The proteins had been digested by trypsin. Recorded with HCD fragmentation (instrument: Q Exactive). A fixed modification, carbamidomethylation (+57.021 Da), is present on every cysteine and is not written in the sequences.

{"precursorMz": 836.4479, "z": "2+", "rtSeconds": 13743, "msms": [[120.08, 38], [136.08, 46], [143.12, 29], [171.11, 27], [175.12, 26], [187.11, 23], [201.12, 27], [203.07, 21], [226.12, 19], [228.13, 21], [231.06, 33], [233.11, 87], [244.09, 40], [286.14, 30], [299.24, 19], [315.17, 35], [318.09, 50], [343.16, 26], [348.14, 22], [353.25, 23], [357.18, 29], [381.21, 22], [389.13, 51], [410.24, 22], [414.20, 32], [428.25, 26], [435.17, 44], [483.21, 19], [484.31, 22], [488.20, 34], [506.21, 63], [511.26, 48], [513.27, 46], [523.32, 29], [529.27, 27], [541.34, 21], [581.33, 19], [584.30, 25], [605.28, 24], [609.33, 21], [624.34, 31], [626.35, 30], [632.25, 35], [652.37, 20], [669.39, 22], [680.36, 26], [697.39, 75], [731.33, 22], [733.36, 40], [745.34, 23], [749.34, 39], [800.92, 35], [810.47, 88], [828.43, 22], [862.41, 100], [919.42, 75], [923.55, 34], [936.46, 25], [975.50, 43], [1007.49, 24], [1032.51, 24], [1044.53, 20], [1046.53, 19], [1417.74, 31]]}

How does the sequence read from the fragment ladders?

The precursor ion at m/z 836.4479 carries charge 2+, so its neutral mass is 1670.881 Da.

y series, C-terminal residue first, counted from water plus a proton (19.018):
y2 233.11: +214.09 = a gap that could be D + V
y3 348.14: +115.03 = D
y4 435.17: +87.03 = S
y5 506.21: +71.04 = A
y6 605.28: +99.07 = V
y8 749.34: +144.06 = a gap that could be G + S
y9 862.41: +113.07 = L/I
y10 975.50: +113.09 = L/I
y11 1046.53: +71.03 = A
Taking the last y ion from MH+ leaves 625.36 = a gap that this step does not resolve

Start at 1.007 (a proton) and follow the b series from the N-terminus:
b2 171.11: +170.10 = a gap that could be A + V, or G + L/I
b3 286.14: +115.03 = D
b4 414.20: +128.06 = Q
b5 513.27: +99.07 = V
b6 626.35: +113.08 = L/I
b7 697.39: +71.04 = A
b8 810.47: +113.08 = L/I
b9 923.55: +113.08 = L/I

These singly charged ions give only part of the sequence: {170.10}DQVLALL{144.06}VASD{214.09}. Leu and Ile weigh the same, so both are written L.

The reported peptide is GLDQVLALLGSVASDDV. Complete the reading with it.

170.10: GL, 170.106 by calculation
144.06: GS, 144.053 by calculation
214.09: DV, 214.095 by calculation
The peptide's calculated mass is 1670.873 Da.

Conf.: probable
Peak annotations: a2 143.12 | b2 171.11 | int(SV) 187.11 | int(SD) 203.07 | int(QV) 228.13 | int(DD) 231.06 | y2 233.11 | int(DQ) 244.09 | b3 286.14 | int(GSVA) 315.17 | int(SDD) 318.09 | int(DQV) 343.16 | y3 348.14 | int(LDQ) 357.18 | int(ASDD) 389.13 | b4 414.20 | y4 435.17 | y5-H2O 488.20 | y5 506.21 | b5 513.27 | y6 605.28 | b6-NH3 609.33 | b6 626.35 | a7 669.39 | b7-NH3 680.36 | b7 697.39 | y8-H2O 731.33 | y8 749.34 | b8 810.47 | y9 862.41 | b9 923.55 | y10 975.50 | y11 1046.53